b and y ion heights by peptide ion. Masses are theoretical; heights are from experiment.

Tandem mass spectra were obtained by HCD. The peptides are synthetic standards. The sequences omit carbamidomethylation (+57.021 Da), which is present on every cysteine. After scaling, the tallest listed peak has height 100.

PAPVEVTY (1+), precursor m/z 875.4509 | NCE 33
169.097 50 b2
182.081 4 y1
266.150 37 b3
283.129 25 y2
365.218 46 b4
382.197 3 y3
494.261 100 b5
511.240 5 y4
593.329 42 b6
694.377 11 b7
707.361 40 y6
778.398 5 y7

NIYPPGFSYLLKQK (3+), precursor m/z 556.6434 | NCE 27
228.134 24 b2
275.171 2 y2
391.198 7 b3
403.266 1 y3
516.350 2 y4
590.840 19 y10^2
639.366 100 y11^2
720.898 73 y12^2
879.530 1 y7
1083.620 1 y9
1180.672 17 y10

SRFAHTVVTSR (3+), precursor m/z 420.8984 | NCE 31
175.119 9 y1
244.140 3 b2
262.151 5 y2
300.156 45 b5^2
350.680 40 b6^2
363.199 33 y3
391.209 22 b3
400.225 10 y7^2
449.748 2 b8^2
462.267 100 y4
500.272 3 b9^2
509.277 2 y9^2
561.336 41 y5
599.305 25 b5
662.383 24 y6
700.353 3 b6
799.421 1 b7

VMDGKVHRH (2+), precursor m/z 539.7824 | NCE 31
156.077 100 y1
231.116 10 b2
312.178 11 y2
346.143 6 b3
367.214 42 y6^2
424.728 36 y7^2
449.237 25 y3
490.248 45 y8^2
531.260 46 b5
548.305 27 y4
630.328 11 b6
676.400 6 y5
733.422 18 y6
767.387 4 b7
848.449 38 y7
979.489 8 y8

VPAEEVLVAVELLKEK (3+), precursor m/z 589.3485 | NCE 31
147.113 11 y1
197.128 15 b2
268.166 4 b3
276.155 15 y2
315.713 4 y5^2
380.234 11 y6^2
397.208 4 b4
404.250 30 y3
429.768 26 y7^2
465.287 26 y8^2
514.821 15 y9^2
517.334 34 y4
526.251 53 b5
571.363 9 y10^2
620.897 9 y11^2
625.319 38 b6
630.419 53 y5
685.419 11 y12^2
738.403 91 b7
749.940 30 y13^2
759.461 94 y6
785.459 57 y14^2
833.985 55 y15^2
837.472 28 b8
858.529 66 y7
908.509 23 b9
929.567 100 y8
1028.635 43 y9
1141.719 26 y10
1240.787 6 y11
1369.830 4 y12

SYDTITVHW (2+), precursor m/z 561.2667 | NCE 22
205.097 22 y1
251.103 38 b2
342.156 13 y2
366.130 22 b3
441.224 5 y3
467.177 14 b4
517.751 4 y8^2
542.272 36 y4
580.261 5 b5
655.356 22 y5
681.309 1 b6
756.404 29 y6
871.431 100 y7
917.436 4 b8
1034.494 2 y8

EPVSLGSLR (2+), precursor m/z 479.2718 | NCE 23
175.119 3 y1
288.203 3 y2
316.690 3 y6^2
366.224 10 y7^2
375.235 7 y3
414.751 5 y8^2
432.257 100 y4
545.341 24 y5
632.373 49 y6

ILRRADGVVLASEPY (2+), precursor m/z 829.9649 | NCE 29
182.081 4 y1
279.134 59 y2
383.277 2 b3
408.177 2 y3
441.269 2 b8^2
490.804 7 b9^2
539.378 3 b4
547.346 11 b10^2
582.864 13 b11^2
626.380 12 b12^2
679.330 1 y6
690.902 100 b13^2
716.881 1 y13^2
725.442 31 b6
739.428 9 b14^2
881.532 1 b8
934.488 3 y9
980.600 1 b9
1164.721 1 b11
1380.796 4 b13

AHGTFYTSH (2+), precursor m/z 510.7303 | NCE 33
156.077 100 y1
209.103 86 b2
243.109 40 y2
266.125 11 b3
344.156 22 y3
367.172 4 b4
475.212 33 y8^2
507.220 10 y4
514.241 5 b5
654.288 6 y5
677.304 5 b6
755.336 5 y6
812.357 41 y7